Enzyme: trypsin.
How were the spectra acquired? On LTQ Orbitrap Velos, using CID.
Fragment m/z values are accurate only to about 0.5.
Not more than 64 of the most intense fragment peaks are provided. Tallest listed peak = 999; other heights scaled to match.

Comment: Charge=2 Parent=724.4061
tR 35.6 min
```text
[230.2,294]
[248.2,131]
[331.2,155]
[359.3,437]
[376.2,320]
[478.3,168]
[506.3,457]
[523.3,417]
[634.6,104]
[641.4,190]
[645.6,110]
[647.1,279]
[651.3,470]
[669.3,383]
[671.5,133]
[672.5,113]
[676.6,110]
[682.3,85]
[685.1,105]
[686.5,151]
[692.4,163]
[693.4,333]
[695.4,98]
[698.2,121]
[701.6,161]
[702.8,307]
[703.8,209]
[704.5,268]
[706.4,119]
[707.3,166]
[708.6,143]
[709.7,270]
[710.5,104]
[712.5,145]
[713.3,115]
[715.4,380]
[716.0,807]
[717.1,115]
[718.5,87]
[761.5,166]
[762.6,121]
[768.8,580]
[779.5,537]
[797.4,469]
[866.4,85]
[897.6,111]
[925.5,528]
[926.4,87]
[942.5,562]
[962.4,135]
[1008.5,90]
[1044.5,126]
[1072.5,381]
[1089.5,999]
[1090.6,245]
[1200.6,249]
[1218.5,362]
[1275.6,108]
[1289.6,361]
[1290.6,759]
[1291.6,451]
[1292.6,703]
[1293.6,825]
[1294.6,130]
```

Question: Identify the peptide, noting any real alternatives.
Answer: [TMT6plex]-EFYQQFK[TMT6plex], 99%

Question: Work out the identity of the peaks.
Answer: 331.2: a1, 359.3: b1, 376.2: y1, 478.3: a2, 506.3: b2, 523.3: y2, 641.4: a3, 651.3: y3, 669.3: b3, 715.4: p-H2O²⁺, 779.5: y4, 797.4: b4, 925.5: b5, 926.4: b5 13C, 942.5: y5, 1044.5: a6, 1072.5: b6, 1089.5: y6, 1090.6: y6 13C